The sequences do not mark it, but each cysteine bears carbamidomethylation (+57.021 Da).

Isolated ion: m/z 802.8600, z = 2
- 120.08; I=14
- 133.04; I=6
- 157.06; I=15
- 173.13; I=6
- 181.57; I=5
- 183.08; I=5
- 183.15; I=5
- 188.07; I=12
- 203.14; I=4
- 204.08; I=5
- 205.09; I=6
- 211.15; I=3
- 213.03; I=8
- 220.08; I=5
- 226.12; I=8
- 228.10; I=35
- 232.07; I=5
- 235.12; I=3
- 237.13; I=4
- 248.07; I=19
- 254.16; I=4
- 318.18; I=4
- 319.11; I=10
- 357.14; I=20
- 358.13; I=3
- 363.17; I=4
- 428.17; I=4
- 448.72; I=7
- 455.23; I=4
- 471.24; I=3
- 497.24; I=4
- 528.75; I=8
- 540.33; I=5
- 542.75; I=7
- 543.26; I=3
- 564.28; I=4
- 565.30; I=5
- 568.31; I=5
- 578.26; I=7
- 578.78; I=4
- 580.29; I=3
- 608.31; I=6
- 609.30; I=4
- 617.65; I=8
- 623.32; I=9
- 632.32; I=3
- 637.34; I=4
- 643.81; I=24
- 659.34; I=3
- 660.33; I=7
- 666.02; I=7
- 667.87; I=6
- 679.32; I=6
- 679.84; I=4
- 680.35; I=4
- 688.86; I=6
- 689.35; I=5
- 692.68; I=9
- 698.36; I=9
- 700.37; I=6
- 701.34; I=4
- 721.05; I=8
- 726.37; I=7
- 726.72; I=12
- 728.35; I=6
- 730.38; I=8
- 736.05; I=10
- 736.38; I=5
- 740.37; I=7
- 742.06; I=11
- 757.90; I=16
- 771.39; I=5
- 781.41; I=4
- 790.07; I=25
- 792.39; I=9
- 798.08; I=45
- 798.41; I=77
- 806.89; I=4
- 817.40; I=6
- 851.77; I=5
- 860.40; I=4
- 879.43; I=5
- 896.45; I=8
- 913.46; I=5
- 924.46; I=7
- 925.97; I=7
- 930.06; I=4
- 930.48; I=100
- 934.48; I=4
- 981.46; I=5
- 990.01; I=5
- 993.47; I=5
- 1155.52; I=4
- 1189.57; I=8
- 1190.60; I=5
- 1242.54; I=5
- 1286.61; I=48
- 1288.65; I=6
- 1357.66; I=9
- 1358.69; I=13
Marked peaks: 203.14 y2 +AL | 363.17 y3 +C | 930.48 y8 | 1189.57 y11 +GSD | 1286.61 y12 +P | 643.81 y12++ | 1357.66 y13 +A | 679.32 y13++ | 248.07 b2 +SC | 319.11 b3 +A | 1242.54 b12 | 913.46 y8-NH3 | 220.08 a2 | 226.12 int. APG | 357.14 int. PGSD | 728.35 int. PRSNLC | 133.04 immonium C(cam)
Suggested sequence: SCAPGSDPRSNLCAL (confidence 0.90)
Modifications: only the fixed ones
Calculated mass: 1603.7083 Da
Mass error: -1.8 ppm
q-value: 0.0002
Protein: Lactotransferrin (LTF, P02788)
Species: Homo sapiens
Measured neutral mass: 1603.705 Da
Order taken from the database: S1-C2, G5-D7, P8-L12, A14-L15

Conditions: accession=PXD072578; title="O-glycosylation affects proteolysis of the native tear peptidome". Sample organism: Homo sapiens. Sample details: material: tear fluid; extract: endogenous peptides (10 kDa filtrate). No protease step here; the peptides were measured undigested. Instrument and fragmentation method: Orbitrap Eclipse, HCD.